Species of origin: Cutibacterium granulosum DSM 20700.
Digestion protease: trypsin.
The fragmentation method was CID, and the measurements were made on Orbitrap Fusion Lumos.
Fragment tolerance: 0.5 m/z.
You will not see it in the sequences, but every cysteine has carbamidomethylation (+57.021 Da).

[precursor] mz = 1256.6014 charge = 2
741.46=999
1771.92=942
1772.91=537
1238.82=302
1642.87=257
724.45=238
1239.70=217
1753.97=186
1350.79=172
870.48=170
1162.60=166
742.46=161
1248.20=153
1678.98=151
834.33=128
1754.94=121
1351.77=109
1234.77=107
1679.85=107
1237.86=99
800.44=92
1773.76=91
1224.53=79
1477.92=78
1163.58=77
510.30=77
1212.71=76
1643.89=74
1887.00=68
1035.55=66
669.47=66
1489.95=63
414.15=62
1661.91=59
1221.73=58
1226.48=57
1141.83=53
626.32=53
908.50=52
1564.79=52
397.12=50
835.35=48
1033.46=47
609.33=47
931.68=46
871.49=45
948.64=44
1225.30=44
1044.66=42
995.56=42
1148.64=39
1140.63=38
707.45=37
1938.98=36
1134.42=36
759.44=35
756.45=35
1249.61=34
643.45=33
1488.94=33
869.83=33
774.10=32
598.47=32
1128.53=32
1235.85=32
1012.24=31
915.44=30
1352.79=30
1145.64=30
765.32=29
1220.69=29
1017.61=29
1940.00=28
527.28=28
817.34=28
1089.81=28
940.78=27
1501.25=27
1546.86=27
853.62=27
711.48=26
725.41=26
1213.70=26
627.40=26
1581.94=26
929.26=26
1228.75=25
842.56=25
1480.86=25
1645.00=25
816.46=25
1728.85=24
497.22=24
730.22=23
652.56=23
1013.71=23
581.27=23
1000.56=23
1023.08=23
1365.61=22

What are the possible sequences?
RQELVDEYETTLSNPYQAAER
Assignment confidence: very high, 99%

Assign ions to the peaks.
510.30 is b4-NH3; 527.28 is b4; 598.47 is a5; 609.33 is b5-NH3; 724.45 is b6-NH3; 725.41 is b6-NH3 isotope; 741.46 is b6; 742.46 is b6 isotope; 816.46 is y7-H2O; 834.33 is y7; 835.35 is y7 isotope; 842.56 is a7; 853.62 is b7-NH3; 870.48 is b7; 871.49 is b7 isotope; 948.64 is y8; 1017.61 is y9-H2O; 1035.55 is y9; 1145.64 is b9-NH3; 1148.64 is y10; 1162.60 is b9; 1163.58 is b9 isotope; 1249.61 is y11; 1350.79 is y12; 1351.77 is y12 isotope; 1477.92 is b12; 1546.86 is b13-H2O; 1564.79 is b13; 1642.87 is y14; 1643.89 is y14 isotope; 1661.91 is b14-NH3; 1678.98 is b14; 1679.85 is b14 isotope; 1753.97 is y15-H2O; 1754.94 is y15-H2O isotope; 1771.92 is y15; 1772.91 is y15 isotope; 1887.00 is y16; 1938.98 is b16; 1940.00 is b16 isotope

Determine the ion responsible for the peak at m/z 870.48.
The ion at m/z 870.48 is b7, corresponding to the first 7 residues (RQELVDE), charge 1+.

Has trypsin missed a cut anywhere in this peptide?
Cleavage was missed after R1, for a total of 1.

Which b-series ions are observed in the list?
b4, b6, b7, b9, b12, b13, b14 and b16.